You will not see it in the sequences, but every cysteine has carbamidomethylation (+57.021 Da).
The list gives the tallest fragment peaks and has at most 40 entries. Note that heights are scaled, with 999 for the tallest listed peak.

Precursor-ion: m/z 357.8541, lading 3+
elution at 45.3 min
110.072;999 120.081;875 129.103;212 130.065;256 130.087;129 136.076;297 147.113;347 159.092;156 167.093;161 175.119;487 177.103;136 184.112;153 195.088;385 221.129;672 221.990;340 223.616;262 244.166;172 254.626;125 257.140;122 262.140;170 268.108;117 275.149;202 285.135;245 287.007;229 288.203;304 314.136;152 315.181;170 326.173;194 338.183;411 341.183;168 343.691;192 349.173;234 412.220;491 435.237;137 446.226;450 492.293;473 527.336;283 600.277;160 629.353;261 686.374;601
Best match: TFHGHGFLR, 99%
Mods: none; Molecular formula: C50H70N16O11; Theoretical neutral mass: 1070.5410 Da; Precursor mass error: -0.5 ppm; Bond coverage: 6 of 8; Protein's organism: Homo sapiens; Stretches of unproven order: T1-F2, G6-F7
Interpreted peaks:
| m/z | ion |
|---|---|
| 175.119 | y1 |
| 288.203 | y2 |
| 492.293 | y4 |
| 629.353 | y5 |
| 315.181 | y5++ |
| 686.374 | y6 |
| 343.691 | y6++ |
| 412.220 | y7++ |
| 275.149 | y7+++ |
| 221.129 | a2 |
| 167.093 | int(HG-CO) |
| 195.088 | int(HG) |
| 257.140 | int(FH-CO) |
| 285.135 | int(FH) |
| 110.072 | imm H |
| 120.081 | imm F |

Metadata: Origin (species): Homo sapiens. MS/MS fragmentation: HCD.